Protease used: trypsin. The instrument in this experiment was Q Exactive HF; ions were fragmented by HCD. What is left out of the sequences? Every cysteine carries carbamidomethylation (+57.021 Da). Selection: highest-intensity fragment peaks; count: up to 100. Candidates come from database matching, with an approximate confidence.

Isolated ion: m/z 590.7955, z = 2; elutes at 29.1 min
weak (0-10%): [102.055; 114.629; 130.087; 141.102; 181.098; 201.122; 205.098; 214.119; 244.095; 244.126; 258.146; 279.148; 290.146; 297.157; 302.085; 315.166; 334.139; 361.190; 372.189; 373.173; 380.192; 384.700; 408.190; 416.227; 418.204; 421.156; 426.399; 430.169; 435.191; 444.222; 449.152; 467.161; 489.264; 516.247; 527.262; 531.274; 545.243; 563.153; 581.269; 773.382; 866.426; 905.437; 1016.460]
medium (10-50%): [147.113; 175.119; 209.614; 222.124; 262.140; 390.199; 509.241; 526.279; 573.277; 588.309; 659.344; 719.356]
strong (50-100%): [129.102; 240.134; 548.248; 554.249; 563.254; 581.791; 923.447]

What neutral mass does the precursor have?
The value is 1179.576 Da, the product of (m/z − 1.00728) and 2.

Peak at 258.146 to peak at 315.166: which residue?
Peak-to-peak difference 57.020; matches glycine (G), residue mass 57.021.

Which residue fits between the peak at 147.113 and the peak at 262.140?
Spacing 115.027 -> aspartate (D), residue mass 115.027.

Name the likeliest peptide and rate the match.
EKGFETVQDK, probability 0.99

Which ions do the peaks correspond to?
| m/z | ion |
|---|---|
| 102.055 | a1 |
| 129.102 | y1-H2O |
| 130.087 | y1-NH3 |
| 147.113 | y1 |
| 201.122 | internal-TV |
| 205.098 | internal-GF |
| 240.134 | b2-H2O |
| 244.126 | y2-H2O |
| 258.146 | b2 |
| 262.140 | y2 |
| 297.157 | b3-H2O |
| 315.166 | b3 |
| 334.139 | internal-GFE |
| 372.189 | y3-H2O |
| 373.173 | y3-NH3 |
| 390.199 | y3 |
| 444.222 | b4-H2O |
| 489.264 | y4 |
| 526.279 | y9²⁺ |
| 581.791 | parent-H2O²⁺ |
| 719.356 | y6 |
| 773.382 | b7-H2O |
| 866.426 | y7 |
| 905.437 | y8-H2O |
| 923.447 | y8 |
| 1016.460 | b9-H2O |

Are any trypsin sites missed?
Yes, 1: after K2.

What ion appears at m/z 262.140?
Ion: y2. m/z: 262.140. Corresponds to the last 2 residues (DK), charge 1+.

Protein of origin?
Ribosome hibernation promoting factor (hpf, A0A3Q8C8Y2, Liquorilactobacillus hordei), residues 102 to 111.

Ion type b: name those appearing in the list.
b2 and b3.